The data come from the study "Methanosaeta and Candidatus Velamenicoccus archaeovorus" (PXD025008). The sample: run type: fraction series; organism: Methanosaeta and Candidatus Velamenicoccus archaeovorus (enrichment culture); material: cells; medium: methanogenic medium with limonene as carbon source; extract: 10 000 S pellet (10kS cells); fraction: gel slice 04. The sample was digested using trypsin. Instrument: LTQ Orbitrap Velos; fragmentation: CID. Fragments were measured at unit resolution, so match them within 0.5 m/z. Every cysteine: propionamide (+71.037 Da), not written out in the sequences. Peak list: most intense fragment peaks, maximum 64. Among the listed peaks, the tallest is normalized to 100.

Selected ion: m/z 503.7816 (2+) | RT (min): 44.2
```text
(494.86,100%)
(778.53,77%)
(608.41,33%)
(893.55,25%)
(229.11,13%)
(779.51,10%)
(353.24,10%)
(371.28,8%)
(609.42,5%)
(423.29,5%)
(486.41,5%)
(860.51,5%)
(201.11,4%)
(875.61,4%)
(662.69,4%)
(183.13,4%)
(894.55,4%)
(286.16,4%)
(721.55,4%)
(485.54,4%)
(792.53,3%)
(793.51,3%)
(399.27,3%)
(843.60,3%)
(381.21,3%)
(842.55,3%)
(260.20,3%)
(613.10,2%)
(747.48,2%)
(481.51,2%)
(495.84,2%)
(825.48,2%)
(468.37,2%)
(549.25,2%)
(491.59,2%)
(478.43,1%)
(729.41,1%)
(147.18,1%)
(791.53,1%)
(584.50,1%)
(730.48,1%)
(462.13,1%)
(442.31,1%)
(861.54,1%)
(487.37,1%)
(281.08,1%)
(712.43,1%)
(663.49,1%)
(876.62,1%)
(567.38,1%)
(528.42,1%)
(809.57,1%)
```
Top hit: IDGLNAYIK
Reliability: confident
Could also be: nothing close
Modified residues: none
Chemical formula: C46H75N11O14
Mass error: -0.8 ppm
Explained intensity: 83%
Cleavages seen: 7 of 8
Order taken from the database: N5-A6
Labelled peaks:
m/z 147.18: y1
m/z 201.11: a2
m/z 229.11: b2
m/z 260.20: y2
m/z 286.16: b3
m/z 371.28: a4
m/z 381.21: b4-H2O
m/z 399.27: b4
m/z 423.29: y3
m/z 494.86: parent-H2O++
m/z 608.41: y5
m/z 609.42: y5 iso1
m/z 721.55: y6
m/z 778.53: y7
m/z 779.51: y7 iso1
m/z 842.55: b8-H2O
m/z 843.60: b8-NH3
m/z 860.51: b8
m/z 861.54: b8 iso1
m/z 875.61: y8-H2O
m/z 876.62: y8-H2O iso1
m/z 893.55: y8
m/z 894.55: y8 iso1